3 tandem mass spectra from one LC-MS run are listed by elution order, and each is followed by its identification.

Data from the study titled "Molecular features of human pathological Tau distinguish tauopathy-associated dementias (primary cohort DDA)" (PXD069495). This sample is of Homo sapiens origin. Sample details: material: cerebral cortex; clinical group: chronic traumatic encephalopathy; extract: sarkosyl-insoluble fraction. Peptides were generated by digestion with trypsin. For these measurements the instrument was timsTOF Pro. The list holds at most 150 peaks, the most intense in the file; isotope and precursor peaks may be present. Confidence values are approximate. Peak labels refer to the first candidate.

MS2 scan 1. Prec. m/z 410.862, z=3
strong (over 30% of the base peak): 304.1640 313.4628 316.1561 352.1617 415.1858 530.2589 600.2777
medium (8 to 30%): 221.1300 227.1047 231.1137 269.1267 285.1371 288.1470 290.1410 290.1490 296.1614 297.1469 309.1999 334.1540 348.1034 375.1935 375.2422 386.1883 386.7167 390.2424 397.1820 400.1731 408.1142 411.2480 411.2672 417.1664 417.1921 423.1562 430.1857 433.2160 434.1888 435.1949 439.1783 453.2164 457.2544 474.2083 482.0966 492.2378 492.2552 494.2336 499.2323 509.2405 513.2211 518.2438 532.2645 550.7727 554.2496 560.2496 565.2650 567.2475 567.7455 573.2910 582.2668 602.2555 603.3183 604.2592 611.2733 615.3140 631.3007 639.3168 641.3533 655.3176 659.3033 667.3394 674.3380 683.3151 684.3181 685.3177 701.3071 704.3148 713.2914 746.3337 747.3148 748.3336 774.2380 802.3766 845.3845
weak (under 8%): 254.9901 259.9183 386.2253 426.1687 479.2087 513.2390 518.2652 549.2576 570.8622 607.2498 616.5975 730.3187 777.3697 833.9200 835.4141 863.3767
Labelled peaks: 304.1640 (y(2)); 530.2589 (y(4)); 631.3007 (y(5)); 316.1561 (y(5)^2); 746.3337 (y(6)); 845.3845 (y(7)); 565.2650 (y(9)^2); 386.1883 (b(3)); 600.2777 (b(5)); 415.1858 (y(3)-H2O); 513.2390 (y(4)-NH3); 231.1137 (b(2)-H2O); 582.2668 (b(5)-H2O); 683.3151 (b(6)-H2O); 221.1300 (a(2)); 352.1617 (int. HVD); 499.2323 (int. FHVD); 684.3181 (b(6)-H2O iso1)
Peptide matches: {"TFHVDTPEER": "99%"}
Source protein: RAC-gamma serine/threonine-protein kinase (AKT3, Q9Y243)

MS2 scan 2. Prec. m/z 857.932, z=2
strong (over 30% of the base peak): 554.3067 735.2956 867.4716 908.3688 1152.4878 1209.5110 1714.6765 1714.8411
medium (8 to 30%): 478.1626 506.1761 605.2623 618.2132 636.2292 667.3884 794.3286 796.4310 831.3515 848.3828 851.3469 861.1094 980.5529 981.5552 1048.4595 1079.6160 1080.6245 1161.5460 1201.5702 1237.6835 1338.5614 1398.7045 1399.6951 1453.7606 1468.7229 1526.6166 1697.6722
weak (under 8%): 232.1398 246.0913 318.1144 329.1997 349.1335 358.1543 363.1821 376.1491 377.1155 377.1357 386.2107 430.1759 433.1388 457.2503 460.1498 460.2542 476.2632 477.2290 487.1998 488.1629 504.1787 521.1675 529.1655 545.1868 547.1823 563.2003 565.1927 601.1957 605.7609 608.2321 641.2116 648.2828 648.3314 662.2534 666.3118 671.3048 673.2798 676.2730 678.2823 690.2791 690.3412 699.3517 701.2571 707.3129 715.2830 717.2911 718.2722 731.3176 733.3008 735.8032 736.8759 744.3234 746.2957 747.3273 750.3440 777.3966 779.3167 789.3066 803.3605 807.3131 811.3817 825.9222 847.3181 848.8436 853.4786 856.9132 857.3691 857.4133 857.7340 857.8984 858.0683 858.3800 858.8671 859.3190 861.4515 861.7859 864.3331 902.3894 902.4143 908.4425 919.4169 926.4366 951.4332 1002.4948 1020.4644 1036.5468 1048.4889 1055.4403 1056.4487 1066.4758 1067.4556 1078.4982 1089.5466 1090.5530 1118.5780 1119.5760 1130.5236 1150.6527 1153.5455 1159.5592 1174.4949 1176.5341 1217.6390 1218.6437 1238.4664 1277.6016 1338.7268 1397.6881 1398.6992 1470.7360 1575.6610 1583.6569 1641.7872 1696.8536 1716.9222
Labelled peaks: 232.1398 (y(2)); 386.2107 (y(4)); 457.2503 (y(5)); 554.3067 (y(6)); 667.3884 (y(7)); 796.4310 (y(8)); 867.4716 (y(9)); 980.5529 (y(10)); 1079.6160 (y(11)); 1150.6527 (y(12)); 1237.6835 (y(13)); 1338.7268 (y(14)); 1453.7606 (y(15)); 377.1155 (b(3)); 478.1626 (b(4)); 565.1927 (b(5)); 636.2292 (b(6)); 735.2956 (b(7)); 848.3828 (b(8)); 919.4169 (b(9)); 1048.4595 (b(10)); 1161.5460 (b(11)); 460.1498 (b(4)-H2O); 547.1823 (b(5)-H2O); 618.2132 (b(6)-H2O); 717.2911 (b(7)-H2O); 718.2722 (b(7)-NH3); 831.3515 (b(8)-NH3); 902.3894 (b(9)-NH3); 608.2321 (a(6)); 1020.4644 (a(10)); 825.9222 (parent-CH4SO^2); 1714.8411 (parent)
Peptide matches: {"NM[Oxidation]DTSAVLAEIPAGPGR": "99%"}
Source protein: Nuclear receptor-binding protein (NRBP1, Q9UHY1)

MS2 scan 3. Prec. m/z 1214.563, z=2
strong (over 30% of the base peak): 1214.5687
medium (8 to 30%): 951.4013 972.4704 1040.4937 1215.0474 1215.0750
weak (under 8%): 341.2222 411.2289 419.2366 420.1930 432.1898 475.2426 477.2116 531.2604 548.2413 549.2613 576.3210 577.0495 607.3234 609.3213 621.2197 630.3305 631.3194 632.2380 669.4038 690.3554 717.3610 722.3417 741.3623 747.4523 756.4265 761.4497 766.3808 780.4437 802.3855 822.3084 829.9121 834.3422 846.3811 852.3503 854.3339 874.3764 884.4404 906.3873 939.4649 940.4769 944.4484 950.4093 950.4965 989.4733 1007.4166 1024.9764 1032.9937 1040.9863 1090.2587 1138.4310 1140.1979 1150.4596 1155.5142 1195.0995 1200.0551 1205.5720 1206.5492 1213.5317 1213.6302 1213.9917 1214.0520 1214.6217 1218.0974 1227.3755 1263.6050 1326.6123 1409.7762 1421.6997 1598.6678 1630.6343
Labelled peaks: 419.2366 (y(3)); 607.3234 (y(5)); 1421.6997 (y(13)); 1040.4937 (y(19)^2); 477.2116 (b(4)); 548.2413 (b(5)); 950.4093 (b(8)); 1007.4166 (b(9)); 1205.5720 (parent-H2O^2); 1214.5687 (parent^2); 1040.9863 (y(19)^2 iso1); 1215.0750 (parent^2 iso1)
Peptide matches: {"NSFQAEC[Propionamide]VGPFSDPLASSTFPR": "90%"}
Source protein: Disks large-associated protein 1 (DLGAP1, O14490)